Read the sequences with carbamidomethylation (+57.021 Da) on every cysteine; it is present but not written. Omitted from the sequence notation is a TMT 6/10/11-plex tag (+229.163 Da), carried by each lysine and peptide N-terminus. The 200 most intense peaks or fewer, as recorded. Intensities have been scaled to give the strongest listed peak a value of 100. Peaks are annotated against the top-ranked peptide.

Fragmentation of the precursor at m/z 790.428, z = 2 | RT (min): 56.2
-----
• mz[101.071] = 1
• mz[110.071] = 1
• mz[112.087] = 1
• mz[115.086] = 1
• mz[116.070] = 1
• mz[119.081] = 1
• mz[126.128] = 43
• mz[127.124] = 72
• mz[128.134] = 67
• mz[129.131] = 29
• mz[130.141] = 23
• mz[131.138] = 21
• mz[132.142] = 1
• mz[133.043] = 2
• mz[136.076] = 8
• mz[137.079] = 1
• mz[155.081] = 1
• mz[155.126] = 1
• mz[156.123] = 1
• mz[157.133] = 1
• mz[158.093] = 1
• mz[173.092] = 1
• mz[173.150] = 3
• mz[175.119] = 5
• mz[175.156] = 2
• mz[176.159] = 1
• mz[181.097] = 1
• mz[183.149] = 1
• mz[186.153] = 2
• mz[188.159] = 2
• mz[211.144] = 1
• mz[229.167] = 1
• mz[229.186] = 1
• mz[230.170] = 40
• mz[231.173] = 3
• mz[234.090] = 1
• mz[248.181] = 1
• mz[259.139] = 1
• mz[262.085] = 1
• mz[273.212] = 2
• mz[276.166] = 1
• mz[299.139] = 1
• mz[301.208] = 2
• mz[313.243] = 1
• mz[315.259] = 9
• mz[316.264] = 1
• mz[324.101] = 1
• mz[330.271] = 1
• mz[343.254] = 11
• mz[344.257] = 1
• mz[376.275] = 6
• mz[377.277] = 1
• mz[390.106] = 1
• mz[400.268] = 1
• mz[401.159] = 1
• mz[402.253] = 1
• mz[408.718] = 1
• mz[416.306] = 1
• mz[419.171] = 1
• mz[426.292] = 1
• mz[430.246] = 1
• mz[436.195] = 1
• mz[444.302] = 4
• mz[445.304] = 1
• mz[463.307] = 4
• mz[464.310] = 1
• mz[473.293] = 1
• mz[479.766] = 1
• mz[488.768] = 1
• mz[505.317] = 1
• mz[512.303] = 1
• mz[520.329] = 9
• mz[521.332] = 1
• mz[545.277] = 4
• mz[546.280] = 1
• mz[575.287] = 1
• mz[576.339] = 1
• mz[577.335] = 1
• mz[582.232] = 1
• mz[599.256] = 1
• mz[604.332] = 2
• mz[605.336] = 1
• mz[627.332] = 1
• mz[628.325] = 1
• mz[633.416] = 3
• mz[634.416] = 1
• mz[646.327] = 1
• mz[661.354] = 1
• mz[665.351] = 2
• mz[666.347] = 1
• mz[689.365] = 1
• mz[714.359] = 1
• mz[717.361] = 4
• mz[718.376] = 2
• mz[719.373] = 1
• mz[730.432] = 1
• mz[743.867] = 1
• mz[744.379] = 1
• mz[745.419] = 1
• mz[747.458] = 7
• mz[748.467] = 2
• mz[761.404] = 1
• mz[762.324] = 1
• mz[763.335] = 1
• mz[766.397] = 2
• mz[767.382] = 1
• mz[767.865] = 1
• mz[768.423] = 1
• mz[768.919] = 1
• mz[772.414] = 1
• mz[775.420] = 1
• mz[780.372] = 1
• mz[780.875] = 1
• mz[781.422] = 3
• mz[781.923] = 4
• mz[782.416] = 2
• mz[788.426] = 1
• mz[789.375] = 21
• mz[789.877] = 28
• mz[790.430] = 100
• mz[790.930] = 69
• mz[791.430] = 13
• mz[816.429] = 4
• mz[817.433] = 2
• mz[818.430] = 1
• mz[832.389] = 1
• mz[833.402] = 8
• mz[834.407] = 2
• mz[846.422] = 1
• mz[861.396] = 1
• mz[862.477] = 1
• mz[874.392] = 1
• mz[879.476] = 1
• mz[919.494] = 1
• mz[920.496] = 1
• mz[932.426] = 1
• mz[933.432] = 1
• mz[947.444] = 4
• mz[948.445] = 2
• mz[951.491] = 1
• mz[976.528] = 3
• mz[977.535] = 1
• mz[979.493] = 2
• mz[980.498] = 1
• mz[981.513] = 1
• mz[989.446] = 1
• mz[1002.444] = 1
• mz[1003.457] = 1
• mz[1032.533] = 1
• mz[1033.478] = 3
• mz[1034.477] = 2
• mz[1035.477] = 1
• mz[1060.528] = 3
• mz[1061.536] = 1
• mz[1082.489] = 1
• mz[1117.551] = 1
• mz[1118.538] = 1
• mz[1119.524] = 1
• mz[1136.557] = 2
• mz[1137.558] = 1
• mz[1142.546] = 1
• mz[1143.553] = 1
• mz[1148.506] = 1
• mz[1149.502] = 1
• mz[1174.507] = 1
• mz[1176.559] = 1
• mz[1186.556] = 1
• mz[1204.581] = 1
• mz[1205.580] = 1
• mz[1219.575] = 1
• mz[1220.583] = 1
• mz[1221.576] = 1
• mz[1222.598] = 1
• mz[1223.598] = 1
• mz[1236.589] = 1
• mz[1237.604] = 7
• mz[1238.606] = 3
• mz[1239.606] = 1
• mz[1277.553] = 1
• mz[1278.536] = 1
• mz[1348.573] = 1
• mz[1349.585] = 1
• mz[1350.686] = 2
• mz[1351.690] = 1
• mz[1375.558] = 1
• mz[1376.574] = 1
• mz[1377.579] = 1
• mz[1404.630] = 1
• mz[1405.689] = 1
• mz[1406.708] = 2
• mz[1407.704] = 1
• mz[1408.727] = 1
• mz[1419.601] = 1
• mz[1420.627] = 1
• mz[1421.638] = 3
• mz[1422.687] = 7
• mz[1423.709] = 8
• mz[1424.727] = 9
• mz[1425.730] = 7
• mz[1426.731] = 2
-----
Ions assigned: 376.275 y1, 463.307 y2, 520.329 y3, 633.416 y4, 747.458 y5, 862.477 y6, 976.528 y8, 488.768 y8²⁺, 1136.557 y9, 1237.604 y10, 343.254 b1, 444.302 b2, 604.332 b3, 661.354 b4, 718.376 b5, 833.402 b6, 947.444 b7, 1060.528 b8, 1117.551 b9, 1204.581 b10, 730.432 y5-NH3, 479.766 y8-H2O²⁺, 1118.538 y9-H2O, 1119.524 y9-NH3, 1220.583 y10-NH3, 426.292 b2-H2O, 315.259 a1, 416.306 a2, 576.339 a3, 1032.533 a8, 781.422 precursor-H2O²⁺, 781.923 precursor-NH3²⁺, 790.430 precursor²⁺, 390.106 CGGD internal, 133.043 imm(C(cam)), 230.170 intact tag, 126.128 reporter, 127.124 reporter, 128.134 reporter, 129.131 reporter, 130.141 reporter, 131.138 reporter, 132.142 reporter M+1, 231.173 intact tag M+1, 316.264 a1 M+1, 344.257 b1 M+1, 377.277 y1 M+1, 445.304 b2 M+1, 464.310 y2 M+1, 521.332 y3 M+1, 605.336 b3 M+1, 634.416 y4 M+1, 719.373 b5 M+1, 748.467 y5 M+1, 790.930 precursor²⁺ M+1, 791.430 precursor²⁺ M+2, 834.407 b6 M+1, 948.445 b7 M+1, 977.535 y8 M+1, 1061.536 b8 M+1, 1137.558 y9 M+1, 1205.580 b10 M+1, 1221.576 y10-NH3 M+1, 1238.606 y10 M+1, 1239.606 y10 M+2
Match: ITCGGDNIGSK
Estimated probability: 99%
Mods: only the fixed ones
Elemental formula: C60[13C]8H116N16[15N]2O22S
Calculated mass: 1578.8441 Da
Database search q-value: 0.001
Precursor neutral mass: 1578.841 Da
Peptide ends: one end was not made by the enzyme
Order taken from the database: none

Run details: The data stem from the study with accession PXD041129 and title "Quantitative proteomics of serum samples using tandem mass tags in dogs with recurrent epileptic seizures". Material from Canis lupus was analysed. Conditions of this sample: material: serum. The enzyme used for digestion was trypsin. Tandem mass spectra were obtained on Q Exactive.